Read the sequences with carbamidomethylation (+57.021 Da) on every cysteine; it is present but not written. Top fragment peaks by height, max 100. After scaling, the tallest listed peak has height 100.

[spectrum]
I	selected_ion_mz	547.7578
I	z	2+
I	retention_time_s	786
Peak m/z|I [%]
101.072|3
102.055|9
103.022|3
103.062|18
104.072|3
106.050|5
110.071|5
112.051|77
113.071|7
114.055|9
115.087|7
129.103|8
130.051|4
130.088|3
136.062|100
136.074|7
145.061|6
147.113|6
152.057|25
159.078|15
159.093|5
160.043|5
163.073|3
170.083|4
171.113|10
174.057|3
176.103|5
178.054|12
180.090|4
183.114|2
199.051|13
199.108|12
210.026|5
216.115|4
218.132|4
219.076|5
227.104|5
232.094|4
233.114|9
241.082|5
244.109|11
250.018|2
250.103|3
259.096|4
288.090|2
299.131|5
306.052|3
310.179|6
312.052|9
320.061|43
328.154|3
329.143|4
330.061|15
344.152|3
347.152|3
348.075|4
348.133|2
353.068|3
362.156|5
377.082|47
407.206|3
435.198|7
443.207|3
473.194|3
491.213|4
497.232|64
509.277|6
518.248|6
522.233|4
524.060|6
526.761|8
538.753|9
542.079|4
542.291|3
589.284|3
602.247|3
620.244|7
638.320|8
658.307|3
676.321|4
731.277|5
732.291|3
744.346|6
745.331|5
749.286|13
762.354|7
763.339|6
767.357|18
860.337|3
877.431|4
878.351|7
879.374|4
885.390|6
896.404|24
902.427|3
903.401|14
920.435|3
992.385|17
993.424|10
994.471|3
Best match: TPEEEAQYK (0.99)
PTMs: none
Molecular formula: C47H71N11O19
Monoisotopic mass: 1093.4928 Da
Mass error: +7.6 ppm
Protein match: Calmodulin-like protein 5 (CALML5, Q9NZT1)
Location: 6-14
Protein's organism: Homo sapiens
Cleavage: one end was not made by the enzyme
Peak assignments: y8(2+) at 497.232, y7 at 896.404, y6 at 767.357, b2 at 199.108, a2 at 171.113, precursor-18(2+) at 538.753, Imm-E at 102.055, y5 at 638.320, y1-18 at 129.103, Imm-Y at 136.074, y1 at 147.113, y4 at 509.277, y2 at 310.179, y7-17 at 879.374, Imm-Q at 101.072, y1-17 at 130.088, b3 at 328.154

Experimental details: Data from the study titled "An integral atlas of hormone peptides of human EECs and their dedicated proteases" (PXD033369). Sample organism: Homo sapiens. The sample: genotype: PCSK1 knockout. The protein sample was treated with trypsin for digestion. Spectra from Orbitrap Exploris 480.